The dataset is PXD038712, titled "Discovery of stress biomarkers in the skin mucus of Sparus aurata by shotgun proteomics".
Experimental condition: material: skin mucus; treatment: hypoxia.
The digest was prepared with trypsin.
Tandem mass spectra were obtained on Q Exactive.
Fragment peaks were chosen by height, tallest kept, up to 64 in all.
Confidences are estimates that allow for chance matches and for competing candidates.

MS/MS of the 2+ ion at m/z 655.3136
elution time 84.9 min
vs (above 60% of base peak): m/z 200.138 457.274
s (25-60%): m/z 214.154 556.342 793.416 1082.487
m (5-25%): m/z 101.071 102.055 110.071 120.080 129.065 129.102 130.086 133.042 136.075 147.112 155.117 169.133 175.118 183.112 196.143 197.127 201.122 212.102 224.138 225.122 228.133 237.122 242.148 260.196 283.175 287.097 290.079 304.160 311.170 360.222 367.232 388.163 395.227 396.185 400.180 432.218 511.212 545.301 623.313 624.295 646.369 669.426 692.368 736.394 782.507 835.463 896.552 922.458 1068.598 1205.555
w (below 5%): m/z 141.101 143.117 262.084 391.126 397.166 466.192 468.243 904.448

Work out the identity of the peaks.
y1 +R (175.118), y2 +E (304.160), y3 +Q (432.218), y4 +L (545.301), y5 +F (692.368), y6 +T (793.416), y7 +E (922.458), y8 +C[Carbamidomethyl] (1082.487), b2 +NL (228.133), b3 +C[Carbamidomethyl] (388.163), y7-H2O (904.448), a2 (200.138), internal-C[Carbamidomethyl]ET (391.126), immonium Q (101.071), immonium E (102.055), immonium F (120.080), immonium C(cam) (133.042)

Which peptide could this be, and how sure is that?
NLC[Carbamidomethyl]ETFLQER
Match probability: 99%
Another precursor seems to contribute: QIGDNLIVPGGVK, charge 2, m/z 655.38; its peaks: y1 (147.112), b2 (242.148), y4 (360.222), y5 (457.274), y6 (556.342), y7 (669.426), y8 (782.507), y9 (896.552), y11 (1068.598)